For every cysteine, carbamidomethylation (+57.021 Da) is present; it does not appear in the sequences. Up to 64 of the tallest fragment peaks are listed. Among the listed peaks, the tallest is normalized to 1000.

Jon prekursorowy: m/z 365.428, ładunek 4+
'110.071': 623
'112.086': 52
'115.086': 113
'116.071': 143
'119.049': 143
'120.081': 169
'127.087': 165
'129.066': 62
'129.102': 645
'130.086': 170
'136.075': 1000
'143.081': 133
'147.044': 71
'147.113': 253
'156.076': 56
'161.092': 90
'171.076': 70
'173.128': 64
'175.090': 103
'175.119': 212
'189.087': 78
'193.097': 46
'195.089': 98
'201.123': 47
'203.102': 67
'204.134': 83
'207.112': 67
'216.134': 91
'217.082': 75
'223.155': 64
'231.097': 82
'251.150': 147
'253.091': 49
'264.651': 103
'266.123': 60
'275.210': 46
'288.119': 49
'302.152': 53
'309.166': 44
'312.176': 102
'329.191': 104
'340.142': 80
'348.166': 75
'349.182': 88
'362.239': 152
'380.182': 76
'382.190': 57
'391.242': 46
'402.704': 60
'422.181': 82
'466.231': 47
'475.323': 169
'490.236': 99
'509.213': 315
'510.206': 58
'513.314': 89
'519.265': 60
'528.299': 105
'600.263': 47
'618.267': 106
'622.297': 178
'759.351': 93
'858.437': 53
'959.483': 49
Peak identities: 175.119 -> y1 +R | 422.181 -> y3 +SC | 509.213 -> y4 +S | 622.297 -> y5 +L | 759.351 -> y6 +H | 380.182 -> y6++ | 519.265 -> b10++ | 207.112 -> a2 | 266.123 -> int(AGH) | 110.071 -> immonium H | 112.086 -> immonium R-NH3 | 136.075 -> immonium Y
Sequence: YAAGHTVHLSSCR 99%
Theoretical neutral mass: 1457.6834 Da; Matched intensity: 35%; Protein match: Fibulin-2 (Fbln2, P37889); Protein positions: 145-157; Protein's organism: Mus musculus; Stretches of unproven order: Y1-V7, S11-C12

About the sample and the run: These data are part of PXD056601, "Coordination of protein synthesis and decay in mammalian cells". This sample is of Mus musculus origin. The digestion used trypsin. Fragmentation: HCD; instrument: Orbitrap Exploris 480.